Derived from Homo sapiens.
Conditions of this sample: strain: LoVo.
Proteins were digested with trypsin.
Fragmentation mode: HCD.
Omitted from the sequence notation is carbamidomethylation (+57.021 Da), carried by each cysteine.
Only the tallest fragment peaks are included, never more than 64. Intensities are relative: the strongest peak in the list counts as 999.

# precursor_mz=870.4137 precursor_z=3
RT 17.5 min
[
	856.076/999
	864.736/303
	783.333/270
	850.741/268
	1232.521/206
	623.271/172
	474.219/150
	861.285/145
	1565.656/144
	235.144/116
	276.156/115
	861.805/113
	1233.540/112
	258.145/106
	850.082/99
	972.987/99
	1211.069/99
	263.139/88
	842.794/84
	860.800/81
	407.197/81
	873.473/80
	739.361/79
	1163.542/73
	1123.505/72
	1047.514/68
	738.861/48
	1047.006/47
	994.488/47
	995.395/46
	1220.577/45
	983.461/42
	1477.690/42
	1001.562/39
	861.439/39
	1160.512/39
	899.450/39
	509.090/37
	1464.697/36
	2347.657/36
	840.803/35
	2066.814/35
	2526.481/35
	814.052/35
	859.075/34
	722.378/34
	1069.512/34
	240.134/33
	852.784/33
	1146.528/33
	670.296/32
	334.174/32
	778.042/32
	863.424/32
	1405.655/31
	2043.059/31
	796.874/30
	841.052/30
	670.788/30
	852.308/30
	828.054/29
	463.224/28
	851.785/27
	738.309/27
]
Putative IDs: {"(+43.01)-KTEDKSLAKPETDKEQDSEMEK": "very likely, 90%"}
Elemental formula: C106H177N29O45S
Calculated monoisotopic mass: 2608.2174 Da
Precursor error: +0.7 ppm
Share of listed intensity explained: 33%
From protein: Nuclear autoantigenic sperm protein (NASP, P49321)
Organism: Homo sapiens
Measured neutral mass: 2608.219 Da
Matched peaks: y2 at 276.156; y3 at 407.197; y5 at 623.271; y6 at 738.309; y8 at 995.395; y9 at 1123.505; y11 2+ at 670.296; y13 at 1565.656; y13 2+ at 783.333; y18 2+ at 1047.006; y2-H2O at 258.145; y20-NH3 2+ at 1160.512; y21-NH3 2+ at 1211.069; b8-NH3 at 899.450; b15-H2O 2+ at 863.424; p-NH3 3+ at 864.736; TEDK internal at 474.219; y18 2+ isotope at 1047.514